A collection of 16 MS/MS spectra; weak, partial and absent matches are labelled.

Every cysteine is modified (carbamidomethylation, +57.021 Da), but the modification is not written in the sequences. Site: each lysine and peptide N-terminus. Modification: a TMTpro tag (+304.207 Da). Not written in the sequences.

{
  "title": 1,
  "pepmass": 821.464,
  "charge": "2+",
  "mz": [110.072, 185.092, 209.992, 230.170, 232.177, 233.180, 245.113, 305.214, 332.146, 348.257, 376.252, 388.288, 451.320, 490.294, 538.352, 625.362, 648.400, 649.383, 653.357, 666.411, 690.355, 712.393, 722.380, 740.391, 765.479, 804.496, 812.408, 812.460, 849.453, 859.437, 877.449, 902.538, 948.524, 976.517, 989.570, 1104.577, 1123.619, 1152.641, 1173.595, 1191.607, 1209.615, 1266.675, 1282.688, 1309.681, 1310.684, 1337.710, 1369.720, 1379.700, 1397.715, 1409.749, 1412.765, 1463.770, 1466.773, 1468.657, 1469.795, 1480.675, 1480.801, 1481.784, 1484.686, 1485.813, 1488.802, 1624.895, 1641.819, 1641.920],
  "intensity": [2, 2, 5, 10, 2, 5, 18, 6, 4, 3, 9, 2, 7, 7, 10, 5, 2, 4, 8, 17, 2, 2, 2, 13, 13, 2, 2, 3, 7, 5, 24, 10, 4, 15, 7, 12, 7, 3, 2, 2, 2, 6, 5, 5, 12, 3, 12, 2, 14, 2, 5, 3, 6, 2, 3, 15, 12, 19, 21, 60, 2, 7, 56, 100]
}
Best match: ANYSHVQSK
Match confidence: 99%
Also possible: -
Peak assignments: p (1641.920), b5 (877.449), y3 (666.411), b6 (976.517), y4 (765.479), b4 (740.391), b7 (1104.577), y2 (538.352), y5 (902.538), b1 (376.252), b3 (653.357), y6 (989.570), b2 (490.294), a5 (849.453), y1 (451.320), cleaved tag (305.214), y8 (1266.675), b5-H2O (859.437), a3 (625.362), y3-NH3 (649.383), a6 (948.524), p-H2O²⁺ (812.460), a1 (348.257), y7 (1152.641), y3-H2O (648.400), b8 (1191.607), b8-H2O (1173.595), imm H (110.072), a4 (712.393), b4-H2O (722.380)

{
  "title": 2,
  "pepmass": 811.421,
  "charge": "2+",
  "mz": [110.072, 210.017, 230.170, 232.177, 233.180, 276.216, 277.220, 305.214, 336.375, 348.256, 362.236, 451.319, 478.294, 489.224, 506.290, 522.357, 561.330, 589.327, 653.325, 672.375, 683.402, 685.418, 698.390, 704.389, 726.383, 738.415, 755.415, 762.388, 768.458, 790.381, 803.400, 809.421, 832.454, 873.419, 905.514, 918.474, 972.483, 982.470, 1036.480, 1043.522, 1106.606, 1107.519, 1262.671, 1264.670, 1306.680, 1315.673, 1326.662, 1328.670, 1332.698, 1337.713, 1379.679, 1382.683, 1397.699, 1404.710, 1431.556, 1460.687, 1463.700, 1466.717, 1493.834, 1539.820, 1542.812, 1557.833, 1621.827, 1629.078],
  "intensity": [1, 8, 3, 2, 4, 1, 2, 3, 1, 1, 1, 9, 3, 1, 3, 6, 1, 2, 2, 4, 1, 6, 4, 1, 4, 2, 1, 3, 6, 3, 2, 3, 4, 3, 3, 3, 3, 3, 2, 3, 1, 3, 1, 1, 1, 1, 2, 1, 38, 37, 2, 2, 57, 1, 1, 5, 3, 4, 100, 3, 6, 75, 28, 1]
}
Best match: GGSM[Oxidation]HM[Oxidation]YAK
Match confidence: 90%
Also possible: -
Peak assignments: p (1621.827), y1 (451.319), y2 (522.357), y3 (685.418), y4-CH4SO (768.458), y4 (832.454), b5-CH4SO (726.383), y5-CH4SO (905.514), b6-CH4SO (873.419), a3 (478.294), b3 (506.290), a5 (762.388), cleaved tag (305.214), b8-CH4SO (1107.519), b5 (790.381), b4 (653.325), b7-CH4SO (1036.480), b4-CH4SO (589.327), b1 (362.236), imm H (110.072)

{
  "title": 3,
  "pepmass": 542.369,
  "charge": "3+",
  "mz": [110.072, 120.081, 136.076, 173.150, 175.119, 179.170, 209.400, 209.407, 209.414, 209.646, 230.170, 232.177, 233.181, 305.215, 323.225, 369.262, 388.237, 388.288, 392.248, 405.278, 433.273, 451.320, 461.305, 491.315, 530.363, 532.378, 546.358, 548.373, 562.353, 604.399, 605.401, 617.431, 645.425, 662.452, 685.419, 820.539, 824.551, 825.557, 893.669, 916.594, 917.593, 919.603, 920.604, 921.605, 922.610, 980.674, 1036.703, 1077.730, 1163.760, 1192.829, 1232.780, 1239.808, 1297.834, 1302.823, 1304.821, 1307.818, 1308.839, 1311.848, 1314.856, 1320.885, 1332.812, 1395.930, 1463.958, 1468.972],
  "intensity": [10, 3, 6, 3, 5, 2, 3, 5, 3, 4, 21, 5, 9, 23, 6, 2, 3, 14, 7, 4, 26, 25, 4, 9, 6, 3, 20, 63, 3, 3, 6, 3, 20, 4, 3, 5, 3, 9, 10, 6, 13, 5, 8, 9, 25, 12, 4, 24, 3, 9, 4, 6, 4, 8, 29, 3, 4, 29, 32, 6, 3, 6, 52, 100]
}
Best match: ALGVKPK
Match confidence: 50%
Also possible: -
Peak assignments: y2 (548.373), y1 (451.320), b5 (1077.730), cleaved tag (305.215), b4 (645.425), b3 (546.358), y3 (980.674), b5-H2O²⁺ (530.363), a4 (617.431)

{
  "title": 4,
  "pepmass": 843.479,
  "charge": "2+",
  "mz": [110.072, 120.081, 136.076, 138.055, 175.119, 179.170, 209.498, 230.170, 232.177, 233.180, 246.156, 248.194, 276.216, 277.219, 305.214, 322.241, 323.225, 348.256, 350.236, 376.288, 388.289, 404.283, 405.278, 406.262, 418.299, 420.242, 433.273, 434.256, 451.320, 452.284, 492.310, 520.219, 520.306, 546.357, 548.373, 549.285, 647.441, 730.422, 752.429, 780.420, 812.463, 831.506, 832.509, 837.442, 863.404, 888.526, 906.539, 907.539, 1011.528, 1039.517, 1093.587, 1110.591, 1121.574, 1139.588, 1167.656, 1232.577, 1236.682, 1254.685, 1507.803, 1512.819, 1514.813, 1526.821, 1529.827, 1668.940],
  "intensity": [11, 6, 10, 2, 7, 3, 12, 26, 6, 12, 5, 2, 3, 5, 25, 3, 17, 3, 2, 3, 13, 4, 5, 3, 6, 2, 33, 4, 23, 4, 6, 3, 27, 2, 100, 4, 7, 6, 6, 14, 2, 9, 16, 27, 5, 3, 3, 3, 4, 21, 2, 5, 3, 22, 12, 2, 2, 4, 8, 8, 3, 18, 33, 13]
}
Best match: none found

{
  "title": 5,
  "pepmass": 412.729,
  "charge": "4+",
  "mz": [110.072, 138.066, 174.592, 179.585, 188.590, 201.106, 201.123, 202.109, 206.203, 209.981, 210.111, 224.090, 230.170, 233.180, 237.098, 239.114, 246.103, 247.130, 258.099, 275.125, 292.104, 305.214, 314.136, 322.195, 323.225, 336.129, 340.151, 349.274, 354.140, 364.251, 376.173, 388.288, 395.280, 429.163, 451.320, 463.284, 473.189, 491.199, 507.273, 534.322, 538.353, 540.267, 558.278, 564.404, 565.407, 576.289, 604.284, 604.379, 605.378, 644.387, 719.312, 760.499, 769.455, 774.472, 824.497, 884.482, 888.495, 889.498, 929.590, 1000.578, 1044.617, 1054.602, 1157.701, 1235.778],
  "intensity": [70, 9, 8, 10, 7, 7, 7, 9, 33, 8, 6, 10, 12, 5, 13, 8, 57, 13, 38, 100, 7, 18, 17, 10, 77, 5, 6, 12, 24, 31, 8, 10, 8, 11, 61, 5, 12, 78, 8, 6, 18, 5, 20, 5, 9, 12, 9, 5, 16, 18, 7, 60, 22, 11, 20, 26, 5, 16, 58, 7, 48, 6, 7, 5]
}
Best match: unassigned

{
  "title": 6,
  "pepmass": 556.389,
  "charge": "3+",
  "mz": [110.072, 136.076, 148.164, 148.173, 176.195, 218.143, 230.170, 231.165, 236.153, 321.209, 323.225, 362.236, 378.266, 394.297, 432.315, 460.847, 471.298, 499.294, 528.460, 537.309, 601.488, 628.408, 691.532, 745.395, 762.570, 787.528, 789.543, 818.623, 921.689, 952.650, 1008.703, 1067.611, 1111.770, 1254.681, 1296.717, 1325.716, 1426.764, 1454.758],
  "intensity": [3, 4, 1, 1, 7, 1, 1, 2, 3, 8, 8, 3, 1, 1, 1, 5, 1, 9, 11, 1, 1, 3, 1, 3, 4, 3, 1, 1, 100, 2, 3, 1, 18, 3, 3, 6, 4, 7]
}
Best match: unknown

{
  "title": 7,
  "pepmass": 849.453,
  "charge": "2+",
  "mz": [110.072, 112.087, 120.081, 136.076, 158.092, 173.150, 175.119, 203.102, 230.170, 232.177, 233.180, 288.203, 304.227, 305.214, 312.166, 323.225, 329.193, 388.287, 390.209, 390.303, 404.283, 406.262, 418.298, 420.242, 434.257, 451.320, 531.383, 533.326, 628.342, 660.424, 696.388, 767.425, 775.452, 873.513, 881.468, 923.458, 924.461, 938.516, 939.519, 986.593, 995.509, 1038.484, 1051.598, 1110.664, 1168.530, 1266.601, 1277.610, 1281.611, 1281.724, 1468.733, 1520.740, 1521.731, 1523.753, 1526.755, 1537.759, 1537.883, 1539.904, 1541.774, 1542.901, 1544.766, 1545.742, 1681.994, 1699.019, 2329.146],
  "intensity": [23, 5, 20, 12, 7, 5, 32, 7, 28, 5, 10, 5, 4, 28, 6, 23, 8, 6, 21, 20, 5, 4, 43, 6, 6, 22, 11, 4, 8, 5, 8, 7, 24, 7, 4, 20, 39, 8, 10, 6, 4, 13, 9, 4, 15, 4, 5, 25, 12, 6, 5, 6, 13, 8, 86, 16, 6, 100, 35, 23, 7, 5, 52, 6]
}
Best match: LIEDYIQEAGSR
Match confidence: 95%
Also possible: -
Peak assignments: b1 (418.298), y1 (175.119), cleaved tag (305.214), b4 (775.452), y4 (390.209), y8 (923.458), a1 (390.303), y9 (1038.484), imm Y (136.076), b2 (531.383), b6 (1051.598), b5 (938.516), y1-NH3 (158.092), imm R-NH3 (112.087), b3 (660.424)

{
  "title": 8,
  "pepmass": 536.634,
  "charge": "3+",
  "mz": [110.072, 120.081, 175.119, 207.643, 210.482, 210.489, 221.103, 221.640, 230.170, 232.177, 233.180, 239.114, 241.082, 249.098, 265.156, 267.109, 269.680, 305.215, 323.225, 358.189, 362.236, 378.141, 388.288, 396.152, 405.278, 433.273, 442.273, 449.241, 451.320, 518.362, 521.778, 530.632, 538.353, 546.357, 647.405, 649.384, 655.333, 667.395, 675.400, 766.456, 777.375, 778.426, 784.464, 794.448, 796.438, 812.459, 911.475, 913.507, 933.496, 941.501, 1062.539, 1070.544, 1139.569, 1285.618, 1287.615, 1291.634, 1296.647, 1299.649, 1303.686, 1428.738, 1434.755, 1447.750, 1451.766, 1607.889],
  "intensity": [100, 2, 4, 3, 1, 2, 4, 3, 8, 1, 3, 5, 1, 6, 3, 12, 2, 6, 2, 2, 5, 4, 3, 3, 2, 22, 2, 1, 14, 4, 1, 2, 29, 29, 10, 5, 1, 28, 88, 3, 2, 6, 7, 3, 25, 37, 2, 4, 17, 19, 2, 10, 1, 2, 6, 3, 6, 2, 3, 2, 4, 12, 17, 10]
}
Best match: QGPPAGEESK
Match confidence: 80%
Also possible: -
Peak assignments: b6 (812.459), y2 (538.353), y3 (667.395), y4 (796.438), b1 (433.273), b7 (941.501), y1 (451.320), b8 (1070.544), p (1607.889), a6 (784.464), cleaved tag (305.215), y4-H2O (778.426), y3-H2O (649.384), a7 (913.507), b6-H2O (794.448), a1 (405.278), y2²⁺ (269.680), p-H2O³⁺ (530.632), b9-H2O (1139.569)

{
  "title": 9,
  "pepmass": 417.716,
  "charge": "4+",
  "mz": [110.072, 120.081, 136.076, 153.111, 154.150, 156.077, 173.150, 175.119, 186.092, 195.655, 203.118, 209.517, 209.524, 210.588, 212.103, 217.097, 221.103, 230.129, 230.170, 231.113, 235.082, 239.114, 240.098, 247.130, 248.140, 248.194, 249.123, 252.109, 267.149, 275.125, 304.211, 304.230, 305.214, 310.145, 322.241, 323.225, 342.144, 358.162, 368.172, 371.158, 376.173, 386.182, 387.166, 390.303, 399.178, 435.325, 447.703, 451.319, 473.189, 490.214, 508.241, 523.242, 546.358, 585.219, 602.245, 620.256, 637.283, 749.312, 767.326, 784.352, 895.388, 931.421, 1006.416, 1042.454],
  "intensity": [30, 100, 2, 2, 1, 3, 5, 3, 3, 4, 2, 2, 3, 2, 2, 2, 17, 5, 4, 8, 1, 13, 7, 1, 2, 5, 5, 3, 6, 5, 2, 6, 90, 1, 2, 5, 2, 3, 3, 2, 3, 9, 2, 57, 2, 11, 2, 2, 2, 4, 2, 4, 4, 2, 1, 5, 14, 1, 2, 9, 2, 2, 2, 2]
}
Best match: no confident match

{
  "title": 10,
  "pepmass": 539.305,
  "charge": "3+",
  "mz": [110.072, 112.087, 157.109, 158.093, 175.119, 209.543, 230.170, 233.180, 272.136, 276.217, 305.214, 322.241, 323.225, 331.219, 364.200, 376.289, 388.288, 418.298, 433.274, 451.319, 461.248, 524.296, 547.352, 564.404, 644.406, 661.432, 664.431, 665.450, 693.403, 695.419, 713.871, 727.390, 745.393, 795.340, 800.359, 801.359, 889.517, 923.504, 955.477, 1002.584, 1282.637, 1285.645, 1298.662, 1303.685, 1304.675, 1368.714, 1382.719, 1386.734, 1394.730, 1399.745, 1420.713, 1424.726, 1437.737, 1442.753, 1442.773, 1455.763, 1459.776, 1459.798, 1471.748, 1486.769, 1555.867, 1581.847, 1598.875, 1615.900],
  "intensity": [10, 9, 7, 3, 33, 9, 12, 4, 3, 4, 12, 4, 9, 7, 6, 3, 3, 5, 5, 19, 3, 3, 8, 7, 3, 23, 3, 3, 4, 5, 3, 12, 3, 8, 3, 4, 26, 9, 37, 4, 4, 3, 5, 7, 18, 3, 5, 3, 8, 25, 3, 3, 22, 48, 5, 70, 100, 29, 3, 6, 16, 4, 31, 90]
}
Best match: unidentified

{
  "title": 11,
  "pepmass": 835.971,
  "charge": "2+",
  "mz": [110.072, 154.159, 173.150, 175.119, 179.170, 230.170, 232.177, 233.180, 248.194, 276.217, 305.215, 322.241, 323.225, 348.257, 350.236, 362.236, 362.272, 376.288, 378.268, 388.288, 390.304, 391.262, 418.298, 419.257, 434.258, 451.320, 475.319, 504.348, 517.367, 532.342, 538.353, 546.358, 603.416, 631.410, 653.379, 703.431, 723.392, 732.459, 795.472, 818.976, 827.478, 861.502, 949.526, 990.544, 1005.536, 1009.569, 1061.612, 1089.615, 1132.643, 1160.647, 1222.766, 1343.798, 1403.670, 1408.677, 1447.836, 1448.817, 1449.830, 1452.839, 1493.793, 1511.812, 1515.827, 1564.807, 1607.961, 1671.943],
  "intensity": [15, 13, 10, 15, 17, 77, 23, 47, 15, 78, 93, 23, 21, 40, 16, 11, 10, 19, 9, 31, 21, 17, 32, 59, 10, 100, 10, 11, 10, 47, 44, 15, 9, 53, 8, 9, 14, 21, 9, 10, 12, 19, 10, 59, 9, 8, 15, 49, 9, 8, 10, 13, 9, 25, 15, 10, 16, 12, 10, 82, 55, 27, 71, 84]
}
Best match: unassigned

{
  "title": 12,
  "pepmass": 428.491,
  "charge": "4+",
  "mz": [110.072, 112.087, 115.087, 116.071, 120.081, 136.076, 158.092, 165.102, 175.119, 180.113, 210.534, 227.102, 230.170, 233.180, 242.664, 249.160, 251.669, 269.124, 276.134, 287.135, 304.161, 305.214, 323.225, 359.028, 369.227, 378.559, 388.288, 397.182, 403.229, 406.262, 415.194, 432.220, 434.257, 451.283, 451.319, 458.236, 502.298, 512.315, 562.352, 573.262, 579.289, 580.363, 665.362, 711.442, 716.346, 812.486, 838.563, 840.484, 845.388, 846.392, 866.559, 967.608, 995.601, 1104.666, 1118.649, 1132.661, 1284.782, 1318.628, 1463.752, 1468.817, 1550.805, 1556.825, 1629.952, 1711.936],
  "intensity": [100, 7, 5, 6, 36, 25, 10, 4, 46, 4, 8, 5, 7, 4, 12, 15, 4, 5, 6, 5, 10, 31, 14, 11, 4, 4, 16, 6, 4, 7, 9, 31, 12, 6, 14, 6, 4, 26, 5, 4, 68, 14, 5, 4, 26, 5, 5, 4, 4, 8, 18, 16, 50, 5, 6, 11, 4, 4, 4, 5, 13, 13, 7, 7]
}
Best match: EKEHFQER
Match confidence: 99%
Also possible: -
Peak assignments: imm H (110.072), y4 (579.289), b3 (995.601), y1 (175.119), imm F (120.081), y3 (432.220), cleaved tag (305.214), y5 (716.346), b2 (866.559), a3 (967.608), b1 (434.257), b4 (1132.661), y1-NH3 (158.092), y2 (304.161), y3-NH3 (415.194), imm R-NH3 (112.087), a1 (406.262), internal FQ (276.134), a2 (838.563), a4 (1104.666), internal KE (562.352), y2-NH3 (287.135), y6 (845.388)

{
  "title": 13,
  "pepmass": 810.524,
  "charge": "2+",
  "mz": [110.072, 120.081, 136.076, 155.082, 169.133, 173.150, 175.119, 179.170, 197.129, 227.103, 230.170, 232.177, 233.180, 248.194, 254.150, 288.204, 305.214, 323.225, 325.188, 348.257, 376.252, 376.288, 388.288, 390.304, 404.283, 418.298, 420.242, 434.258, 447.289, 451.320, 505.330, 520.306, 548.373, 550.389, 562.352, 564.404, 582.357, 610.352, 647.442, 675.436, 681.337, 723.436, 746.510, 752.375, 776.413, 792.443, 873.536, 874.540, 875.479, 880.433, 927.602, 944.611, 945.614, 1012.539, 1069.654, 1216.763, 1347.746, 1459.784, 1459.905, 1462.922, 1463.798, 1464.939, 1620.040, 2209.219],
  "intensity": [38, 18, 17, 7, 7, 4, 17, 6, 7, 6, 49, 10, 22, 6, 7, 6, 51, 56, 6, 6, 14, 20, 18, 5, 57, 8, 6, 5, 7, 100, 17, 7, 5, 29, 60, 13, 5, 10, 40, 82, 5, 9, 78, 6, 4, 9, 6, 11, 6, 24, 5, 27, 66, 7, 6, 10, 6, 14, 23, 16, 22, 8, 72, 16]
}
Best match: VTGIPTPVVK at M+1
Match confidence: 90%
Also possible: -
Peak assignments: y1 (451.320), b4 (675.436), y4 (746.510), y6 M+1 (945.614), b3 (562.352), b1 (404.283), cleaved tag (305.214), a4 (647.442), y2 (550.389), y6 (944.611), a1 (376.288), b2 (505.330), b6 M+1 (874.540), b8 (1069.654), b6 (873.536)

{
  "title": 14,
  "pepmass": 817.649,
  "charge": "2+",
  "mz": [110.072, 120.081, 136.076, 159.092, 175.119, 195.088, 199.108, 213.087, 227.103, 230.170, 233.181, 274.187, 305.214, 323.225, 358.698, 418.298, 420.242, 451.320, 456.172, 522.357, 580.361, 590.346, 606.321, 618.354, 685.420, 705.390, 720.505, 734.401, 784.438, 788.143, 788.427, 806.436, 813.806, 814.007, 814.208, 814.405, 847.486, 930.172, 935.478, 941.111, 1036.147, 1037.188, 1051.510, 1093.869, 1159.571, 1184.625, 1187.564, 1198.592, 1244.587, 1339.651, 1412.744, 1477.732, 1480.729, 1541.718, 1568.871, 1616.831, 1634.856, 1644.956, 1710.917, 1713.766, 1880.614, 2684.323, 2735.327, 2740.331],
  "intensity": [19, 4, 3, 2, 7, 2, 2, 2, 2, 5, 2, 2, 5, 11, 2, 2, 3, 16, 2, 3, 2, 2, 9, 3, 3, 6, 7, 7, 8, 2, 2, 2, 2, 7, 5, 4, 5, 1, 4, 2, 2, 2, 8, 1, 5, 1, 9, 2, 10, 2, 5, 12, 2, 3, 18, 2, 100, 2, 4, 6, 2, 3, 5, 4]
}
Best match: none found

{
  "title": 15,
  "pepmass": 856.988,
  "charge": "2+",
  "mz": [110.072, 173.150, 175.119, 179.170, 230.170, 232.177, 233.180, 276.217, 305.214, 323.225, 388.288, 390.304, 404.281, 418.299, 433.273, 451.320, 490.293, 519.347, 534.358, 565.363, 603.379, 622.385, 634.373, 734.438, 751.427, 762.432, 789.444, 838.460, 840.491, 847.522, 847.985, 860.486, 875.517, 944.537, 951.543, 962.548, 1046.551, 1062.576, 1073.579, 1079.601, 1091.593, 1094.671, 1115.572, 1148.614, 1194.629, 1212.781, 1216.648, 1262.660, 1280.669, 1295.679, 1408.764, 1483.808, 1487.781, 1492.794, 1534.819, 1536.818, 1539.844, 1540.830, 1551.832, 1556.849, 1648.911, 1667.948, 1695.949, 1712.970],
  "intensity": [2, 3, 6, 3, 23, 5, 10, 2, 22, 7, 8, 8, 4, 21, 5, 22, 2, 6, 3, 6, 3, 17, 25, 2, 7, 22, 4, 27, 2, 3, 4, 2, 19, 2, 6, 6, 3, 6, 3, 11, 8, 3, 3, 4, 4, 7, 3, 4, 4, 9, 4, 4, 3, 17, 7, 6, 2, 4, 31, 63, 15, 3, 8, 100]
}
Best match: no reliable match

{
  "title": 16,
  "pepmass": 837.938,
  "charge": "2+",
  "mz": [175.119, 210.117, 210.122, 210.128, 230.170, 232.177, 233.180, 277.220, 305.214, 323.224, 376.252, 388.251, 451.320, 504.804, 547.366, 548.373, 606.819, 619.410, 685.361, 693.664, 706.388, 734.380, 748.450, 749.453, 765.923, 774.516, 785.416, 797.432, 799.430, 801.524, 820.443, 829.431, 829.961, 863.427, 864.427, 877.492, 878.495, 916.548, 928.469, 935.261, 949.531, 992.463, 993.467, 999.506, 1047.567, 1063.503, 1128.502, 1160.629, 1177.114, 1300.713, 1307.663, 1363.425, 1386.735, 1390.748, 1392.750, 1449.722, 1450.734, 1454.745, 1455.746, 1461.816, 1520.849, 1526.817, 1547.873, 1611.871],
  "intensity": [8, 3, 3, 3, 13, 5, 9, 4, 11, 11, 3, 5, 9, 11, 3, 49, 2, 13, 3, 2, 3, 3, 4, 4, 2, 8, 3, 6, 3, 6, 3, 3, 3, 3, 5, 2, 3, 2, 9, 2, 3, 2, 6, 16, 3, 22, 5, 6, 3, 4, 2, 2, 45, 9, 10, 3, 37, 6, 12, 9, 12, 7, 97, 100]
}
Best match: M[Oxidation]M[Oxidation]QAEEAPK
Match confidence: 70%
Also possible: -
Peak assignments: y2 (548.373), b7-CH4SO (1063.503), y3 (619.410), cleaved tag (305.214), y1 (451.320), y4 (748.450), b5-CH4SO (863.427), p-NH3²⁺ (829.431), b4-CH4SO (734.380), b6-CH4SO (992.463), y5 (877.492)

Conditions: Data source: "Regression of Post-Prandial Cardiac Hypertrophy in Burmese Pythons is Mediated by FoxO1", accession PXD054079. Species: Python bivittatus. The digest was prepared with trypsin. Data were collected on Q Exactive HF-X. Fragment m/z values are singly charged equivalents where a charge could be assigned, and as recorded otherwise.